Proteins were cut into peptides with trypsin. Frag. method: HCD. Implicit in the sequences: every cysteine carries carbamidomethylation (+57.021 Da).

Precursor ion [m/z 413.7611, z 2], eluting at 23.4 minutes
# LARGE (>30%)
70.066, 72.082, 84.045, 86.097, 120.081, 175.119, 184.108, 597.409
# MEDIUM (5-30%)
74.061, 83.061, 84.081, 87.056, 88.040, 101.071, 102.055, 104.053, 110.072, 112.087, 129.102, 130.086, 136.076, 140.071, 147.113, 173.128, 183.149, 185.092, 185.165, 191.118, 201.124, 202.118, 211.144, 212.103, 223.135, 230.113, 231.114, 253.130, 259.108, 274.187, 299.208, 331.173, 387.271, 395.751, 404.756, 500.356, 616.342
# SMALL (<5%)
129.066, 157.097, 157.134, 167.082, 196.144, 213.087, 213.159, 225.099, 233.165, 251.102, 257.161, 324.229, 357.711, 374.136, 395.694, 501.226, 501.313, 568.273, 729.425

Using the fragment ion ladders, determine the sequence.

The precursor at m/z 413.7611 with charge 2+ has a neutral mass of 825.508 Da.

y series, read from the C-terminus, beginning at water plus a proton (19.018):
y1 175.119: +156.101 = R
y2 274.187: +99.068 = V
y3 387.271: +113.084 = L/I
y4 500.356: +113.085 = L/I
y5 597.409: +97.053 = P
Last y ion to whole peptide (MH+): 229.11 = a gap consistent with Q + T

What the steps support is (229.11 Da)PLLVR; they leave the rest open. Mass does not tell L from I, so L stands for either.

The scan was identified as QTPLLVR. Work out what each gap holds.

229.11 Da is QT, whose residues add up to 229.106.
Whole peptide: calculated 825.507 Da, measured 825.508.

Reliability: 0.99
Fragment matches: {"86.10": "imm(L/I)", "597.41": "y5", "70.07": "imm(P)", "72.08": "imm(V)", "175.12": "y1", "84.05": "imm(Q-NH3)", "387.27": "y3", "299.21": "y5++", "212.10": "b2-H2O", "185.17": "int LV-CO", "500.36": "y4", "183.15": "int PL-CO", "274.19": "y2", "202.12": "a2", "101.07": "a1", "211.14": "int PL", "74.06": "imm(T)", "230.11": "b2", "112.09": "imm(R-NH3)", "404.76": "parent-H2O++", "213.09": "b2-NH3", "324.23": "int PLL", "257.16": "y2-NH3", "213.16": "int LV"}